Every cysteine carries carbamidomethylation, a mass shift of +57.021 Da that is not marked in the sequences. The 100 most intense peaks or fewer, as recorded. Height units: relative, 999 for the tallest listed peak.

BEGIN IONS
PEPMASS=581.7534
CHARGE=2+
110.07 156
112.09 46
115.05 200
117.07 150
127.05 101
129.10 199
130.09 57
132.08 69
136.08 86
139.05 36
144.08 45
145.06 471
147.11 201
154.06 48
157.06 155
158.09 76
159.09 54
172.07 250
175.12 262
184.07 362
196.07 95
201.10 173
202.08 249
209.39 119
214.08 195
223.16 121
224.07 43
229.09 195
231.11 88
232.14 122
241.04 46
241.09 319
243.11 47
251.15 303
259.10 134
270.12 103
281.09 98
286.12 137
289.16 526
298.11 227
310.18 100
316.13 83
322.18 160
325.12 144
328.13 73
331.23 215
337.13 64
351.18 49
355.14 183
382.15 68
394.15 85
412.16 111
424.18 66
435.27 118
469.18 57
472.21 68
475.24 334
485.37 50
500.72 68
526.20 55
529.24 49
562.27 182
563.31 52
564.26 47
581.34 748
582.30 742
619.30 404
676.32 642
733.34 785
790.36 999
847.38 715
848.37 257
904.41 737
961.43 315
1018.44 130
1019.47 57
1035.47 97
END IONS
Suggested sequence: SGGGGGGGGGSWGGR
How sure: very high
Formula: C45H67N19O18; Calculated monoisotopic mass: 1161.4911 Da; Intensity explained: 63%; Backbone bonds with an ion: 13 of 14; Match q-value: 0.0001; Source protein: Heterogeneous nuclear ribonucleoprotein A0 (Hnrnpa0, A0ABK0LU98); Species: Rattus norvegicus; Order taken from the database: S1-G2
Ions assigned:
  790.36 y9
  733.34 y8
  904.41 y11
  847.38 y10
  676.32 y7
  289.16 y3
  145.06 b2
  619.30 y6
  184.07 b3-H2O
  475.24 y4
  241.09 b4-H2O
  961.43 y12
  175.12 y1
  172.07 internal GGG
  202.08 b3
  298.11 b5-H2O
  115.05 internal GG
  229.09 internal GGGG
  355.14 b6-H2O
  562.27 y5
  117.07 a2
  259.10 b4
  1018.44 y13
  232.14 y2
  412.16 b7-H2O
  127.05 b2-H2O
  231.11 a4
  316.13 b5
  158.09 y1-NH3
  472.21 y12-H2O++
  500.72 y13-H2O++
  469.18 b8-H2O
  526.20 b9-H2O
  159.09 W immonium
  529.24 y14-H2O++
  112.09 R-NH3 immonium

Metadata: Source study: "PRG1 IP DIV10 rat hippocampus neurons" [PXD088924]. Species: Rattus norvegicus. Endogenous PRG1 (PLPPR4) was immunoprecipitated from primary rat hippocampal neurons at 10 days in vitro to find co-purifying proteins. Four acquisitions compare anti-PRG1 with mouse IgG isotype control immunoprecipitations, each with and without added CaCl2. Recorded for this sample: material: primary hippocampal neurons, immunoprecipitate; time: 10 days in vitro. Peptides were produced with trypsin as the protease. Instrument of acquisition: Q Exactive HF-X. Processing: isotope clusters collapsed and converted to charge 1; other peaks left as measured.